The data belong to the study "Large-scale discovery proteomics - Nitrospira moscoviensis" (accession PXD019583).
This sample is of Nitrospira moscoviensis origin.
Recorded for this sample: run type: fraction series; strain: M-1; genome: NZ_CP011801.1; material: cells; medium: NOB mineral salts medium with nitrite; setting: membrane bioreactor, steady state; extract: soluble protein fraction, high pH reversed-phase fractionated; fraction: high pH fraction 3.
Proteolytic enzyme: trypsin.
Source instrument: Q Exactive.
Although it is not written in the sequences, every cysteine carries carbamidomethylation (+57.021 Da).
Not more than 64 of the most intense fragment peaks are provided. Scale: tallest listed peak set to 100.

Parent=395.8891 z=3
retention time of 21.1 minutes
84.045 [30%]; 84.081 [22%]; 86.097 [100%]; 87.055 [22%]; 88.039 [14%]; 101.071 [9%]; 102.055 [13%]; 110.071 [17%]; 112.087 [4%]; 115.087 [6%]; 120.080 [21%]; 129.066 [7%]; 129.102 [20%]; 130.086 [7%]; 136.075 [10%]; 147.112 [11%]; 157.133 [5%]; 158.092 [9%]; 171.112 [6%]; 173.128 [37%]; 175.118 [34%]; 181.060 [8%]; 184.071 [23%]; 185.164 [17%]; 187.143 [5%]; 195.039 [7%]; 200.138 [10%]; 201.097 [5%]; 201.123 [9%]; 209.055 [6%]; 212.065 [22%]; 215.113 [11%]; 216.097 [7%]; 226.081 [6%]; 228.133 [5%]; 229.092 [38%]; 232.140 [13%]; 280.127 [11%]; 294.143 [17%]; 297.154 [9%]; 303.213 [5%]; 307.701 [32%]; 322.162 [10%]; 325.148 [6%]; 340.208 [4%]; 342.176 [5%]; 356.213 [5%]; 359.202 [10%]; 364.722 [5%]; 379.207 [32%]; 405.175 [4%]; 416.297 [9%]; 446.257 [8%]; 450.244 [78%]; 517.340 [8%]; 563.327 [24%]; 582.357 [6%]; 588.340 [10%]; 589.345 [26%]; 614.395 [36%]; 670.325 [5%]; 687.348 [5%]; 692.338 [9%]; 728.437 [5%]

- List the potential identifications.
  1. ENLTNPTLKR, 99%

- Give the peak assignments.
  y1 (175.118), y2 (303.213), y3 (416.297), y4 (517.340), y5 (614.395), y5++ (307.701), y6 (728.437), y6++ (364.722), y1-NH3 (158.092), y3-NH3++ (200.138), y6-NH3++ (356.213), b2-H2O (226.081), a1 (102.055), a2 (216.097), immonium E-H2O (84.045), immonium K-NH3 (84.081), immonium L/I (86.097), immonium N (87.055), immonium R-NH3 (112.087)

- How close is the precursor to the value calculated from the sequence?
  Calculation gives m/z 395.8911, hence an error of -4.9 ppm.

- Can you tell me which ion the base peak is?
  m/z 86.097 corresponds to immonium L/I, i.e. the immonium ion of leucine or isoleucine.